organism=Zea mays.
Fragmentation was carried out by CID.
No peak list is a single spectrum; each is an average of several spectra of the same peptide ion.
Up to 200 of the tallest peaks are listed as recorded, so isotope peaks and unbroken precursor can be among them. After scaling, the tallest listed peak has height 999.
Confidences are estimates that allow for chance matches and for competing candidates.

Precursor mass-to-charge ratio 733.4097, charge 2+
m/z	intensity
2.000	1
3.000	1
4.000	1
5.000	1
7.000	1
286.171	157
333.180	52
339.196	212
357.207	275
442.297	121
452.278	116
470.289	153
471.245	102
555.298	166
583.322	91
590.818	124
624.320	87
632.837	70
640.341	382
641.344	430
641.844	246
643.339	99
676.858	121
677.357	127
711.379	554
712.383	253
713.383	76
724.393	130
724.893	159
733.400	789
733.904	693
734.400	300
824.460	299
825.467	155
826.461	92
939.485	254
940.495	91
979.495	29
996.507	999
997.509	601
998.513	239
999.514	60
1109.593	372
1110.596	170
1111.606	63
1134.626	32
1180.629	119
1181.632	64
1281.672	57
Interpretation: LATALGDLAGLHASR (confidence 99%)
Elemental formula: C63H108N20O20 | Monoisotopic mass: 1464.8049 Da | Intensity explained: 97%
What each peak is:
b3	286.171
y3	333.180
b4-H2O	339.196
b4	357.207
a5	442.297
b5-H2O	452.278
b5	470.289
y11++	555.298
y5	583.322
y12++	590.818
b7-H2O	624.320
y6	640.341
y13++	641.344
y13++ isotope	641.844
y14++	676.858
y14++ isotope	677.357
y7	711.379
y7 isotope	712.383
y7 2nd isotope	713.383
precursor-H2O++	724.393
precursor-NH3++	724.893
precursor++	733.400
precursor++ isotope	733.904
precursor++ 2nd isotope	734.400
y8	824.460
y8 isotope	825.467
y8 2nd isotope	826.461
y9	939.485
y9 isotope	940.495
y10	996.507
y10 isotope	997.509
y10 2nd isotope	998.513
y10 3rd isotope	999.514
y11	1109.593
y11 isotope	1110.596
y11 2nd isotope	1111.606
y12	1180.629
y12 isotope	1181.632
y13	1281.672